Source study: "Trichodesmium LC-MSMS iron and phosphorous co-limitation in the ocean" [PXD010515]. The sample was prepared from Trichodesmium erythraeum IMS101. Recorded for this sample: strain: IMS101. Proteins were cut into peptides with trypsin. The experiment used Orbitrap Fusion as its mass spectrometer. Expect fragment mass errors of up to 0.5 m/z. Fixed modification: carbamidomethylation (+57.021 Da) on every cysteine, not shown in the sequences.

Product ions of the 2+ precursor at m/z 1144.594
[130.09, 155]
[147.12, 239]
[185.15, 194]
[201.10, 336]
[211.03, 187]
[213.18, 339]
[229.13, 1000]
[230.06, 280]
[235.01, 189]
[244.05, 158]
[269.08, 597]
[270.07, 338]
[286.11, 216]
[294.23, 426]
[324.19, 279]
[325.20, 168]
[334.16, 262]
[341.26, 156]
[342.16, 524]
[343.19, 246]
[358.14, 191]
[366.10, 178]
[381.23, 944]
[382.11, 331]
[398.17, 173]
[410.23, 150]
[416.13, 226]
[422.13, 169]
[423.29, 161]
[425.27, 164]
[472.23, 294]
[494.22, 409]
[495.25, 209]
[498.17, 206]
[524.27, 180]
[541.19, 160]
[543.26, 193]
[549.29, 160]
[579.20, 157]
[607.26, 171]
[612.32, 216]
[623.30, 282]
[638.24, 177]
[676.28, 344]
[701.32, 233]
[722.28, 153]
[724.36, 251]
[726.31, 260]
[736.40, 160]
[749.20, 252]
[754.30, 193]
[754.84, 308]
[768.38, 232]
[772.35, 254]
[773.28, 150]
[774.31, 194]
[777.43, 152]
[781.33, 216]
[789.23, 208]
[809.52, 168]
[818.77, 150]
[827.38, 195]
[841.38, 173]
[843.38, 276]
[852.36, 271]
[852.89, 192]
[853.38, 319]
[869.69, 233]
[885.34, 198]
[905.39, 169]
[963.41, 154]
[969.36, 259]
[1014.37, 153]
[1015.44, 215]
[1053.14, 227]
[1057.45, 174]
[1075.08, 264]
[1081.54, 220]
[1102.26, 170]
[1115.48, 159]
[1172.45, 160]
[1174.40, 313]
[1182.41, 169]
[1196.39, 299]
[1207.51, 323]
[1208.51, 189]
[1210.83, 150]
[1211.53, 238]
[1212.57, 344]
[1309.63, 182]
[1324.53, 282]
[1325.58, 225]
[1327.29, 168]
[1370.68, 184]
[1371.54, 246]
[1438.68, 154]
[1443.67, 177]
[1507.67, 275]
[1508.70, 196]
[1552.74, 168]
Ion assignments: 147.12 [y1 +K]; 294.23 [y2 +F]; 381.23 [y3 +S]; 494.22 [y4 +L]; 623.30 [y5 +E]; 736.40 [y6 +L]; 1207.51 [y10]; 1370.68 [y11 +Y]; 1507.67 [y12 +H]; 754.84 [y12++]; 852.36 [y14++ +PV]; 229.13 [b2 +EV]; 342.16 [b3 +I]; 498.17 [b5 +VG]; 781.33 [b8 +SPV]; 1081.54 [b10 +HY]; 1309.63 [b12 +DI]; 1552.74 [b14 +QD]; 130.09 [y1-NH3]; 211.03 [b2-H2O]; 324.19 [b3-H2O]; 201.10 [a2]; 382.11 [y3 13C]; 1208.51 [y10 13C]; 1508.70 [y12 13C]
Possible identities:
1. EVIVGSPVHYDIQDLELSFK | 99%
Modified residues: none
Chemical formula: C105H162N24O33
Matched intensity: 33%
Cleavages seen: 14 of 19
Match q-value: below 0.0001
From protein: Glycine amidinotransferase (Tery_3130, Q10ZR4)
Residues: 13-32
Measured neutral mass: 2287.173 Da
Order not shown by the fragments: E1-V2, V4-G5, P7-V8, D11-I12, Q13-D14